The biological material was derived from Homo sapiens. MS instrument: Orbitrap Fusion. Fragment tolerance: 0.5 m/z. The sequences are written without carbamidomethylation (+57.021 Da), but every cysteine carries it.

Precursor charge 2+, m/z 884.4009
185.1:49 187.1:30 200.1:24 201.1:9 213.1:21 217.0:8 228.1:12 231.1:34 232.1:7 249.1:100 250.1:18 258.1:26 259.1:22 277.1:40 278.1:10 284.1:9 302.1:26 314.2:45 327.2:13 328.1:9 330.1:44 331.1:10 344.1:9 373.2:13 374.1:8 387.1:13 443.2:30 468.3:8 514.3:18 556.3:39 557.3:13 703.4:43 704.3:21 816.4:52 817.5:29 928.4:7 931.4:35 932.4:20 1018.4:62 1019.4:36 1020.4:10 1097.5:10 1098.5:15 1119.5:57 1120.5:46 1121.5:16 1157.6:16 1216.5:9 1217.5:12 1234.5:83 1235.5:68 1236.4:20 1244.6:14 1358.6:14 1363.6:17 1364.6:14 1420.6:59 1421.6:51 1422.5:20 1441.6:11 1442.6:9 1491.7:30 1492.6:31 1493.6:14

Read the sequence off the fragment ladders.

The neutral mass is 1766.787 Da for the 2+ precursor at m/z 884.4009.

In the y series, reading runs from the C-terminus and begins at water plus a proton (19.018):
y? 185.1: +166.1 = an open gap
y? 314.2: +129.1 = E
y? 443.2: +129.0 = E
y? 556.3: +113.1 = L/I
y? 703.4: +147.1 = F
y? 816.4: +113.0 = L/I
y? 931.4: +115.0 = D
y? 1018.4: +87.0 = S
y? 1119.5: +101.1 = T
y? 1234.5: +115.0 = D
y? 1363.6: +129.1 = E
y? 1420.6: +57.0 = G
y? 1491.7: +71.1 = A
Going from the last y ion to the whole peptide (MH+): 276.1 = a mass that would fit E + F, or E + M(+15.99), or L/I + Y

Combined: {276.1}AGEDTSDLFLEE{166.1}. These steps give only the mass of each gap. Leu and Ile weigh the same, so both are written L.

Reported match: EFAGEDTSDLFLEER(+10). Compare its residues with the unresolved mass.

276.1 = EF (calculated 276.111)
166.1 = R(+10) (calculated 166.109)
The peptide's calculated mass is 1766.787 Da.

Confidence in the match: near certain
Assigned peaks:
185.1	y1
314.2	y2
443.2	y3
556.3	y4
703.4	y5
816.4	y6
931.4	y7
1018.4	y8
1119.5	y9
1234.5	y10
1363.6	y11
1420.6	y12
1491.7	y13
277.1	b2
1216.5	y10-H2O
1217.5	y10-NH3
330.1	b3-H2O
387.1	b4-H2O
249.1	a2
557.3	y4 13C
704.3	y5 13C
817.5	y6 13C
932.4	y7 13C
1019.4	y8 13C
1120.5	y9 13C
1235.5	y10 13C
1364.6	y11 13C
1421.6	y12 13C
1492.6	y13 13C